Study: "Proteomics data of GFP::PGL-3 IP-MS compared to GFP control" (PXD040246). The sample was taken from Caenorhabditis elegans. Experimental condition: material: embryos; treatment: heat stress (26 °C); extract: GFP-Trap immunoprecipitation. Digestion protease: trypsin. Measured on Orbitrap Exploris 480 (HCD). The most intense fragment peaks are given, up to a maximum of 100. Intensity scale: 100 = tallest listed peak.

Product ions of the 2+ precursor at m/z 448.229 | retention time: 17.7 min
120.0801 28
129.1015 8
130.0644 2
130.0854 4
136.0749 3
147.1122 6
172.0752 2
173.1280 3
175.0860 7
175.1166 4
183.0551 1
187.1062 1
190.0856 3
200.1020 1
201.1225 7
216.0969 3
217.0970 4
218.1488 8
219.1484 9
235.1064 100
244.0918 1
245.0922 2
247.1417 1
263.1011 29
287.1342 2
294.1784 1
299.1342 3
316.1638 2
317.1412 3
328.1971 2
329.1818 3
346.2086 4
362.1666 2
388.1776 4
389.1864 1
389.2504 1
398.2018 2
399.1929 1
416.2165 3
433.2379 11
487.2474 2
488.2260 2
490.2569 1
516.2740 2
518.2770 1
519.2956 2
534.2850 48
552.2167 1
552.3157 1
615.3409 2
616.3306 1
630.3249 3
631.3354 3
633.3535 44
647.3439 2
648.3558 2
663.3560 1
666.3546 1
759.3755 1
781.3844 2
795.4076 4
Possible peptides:
#1 DFVTSQAK, secure
Mods: none
Backbone bonds with an ion: 6 of 7
Source protein: ZP domain-containing protein (cutl-10, Q9U250)
Position in protein: 68-75
Labelled peaks:
F immonium 120.0801
y1-18 129.1015
y1-17 130.0854
y1 147.1122
internal-QA 200.1020
y2-17 201.1225
internal-SQ 216.0969
y2 218.1488
internal-FV-28 219.1484
a2 235.1064
b2-18 245.0922
internal-FV 247.1417
b2 263.1011
internal-SQA 287.1342
internal-TSQ-18 299.1342
internal-TSQ 317.1412
y3-18 328.1971
y3-17 329.1818
y3 346.2086
b3 362.1666
internal-TSQA 388.1776
y4-17 416.2165
y4 433.2379
y5-18 516.2740
y5 534.2850
y6-18 615.3409
y6-17 616.3306
y6 633.3535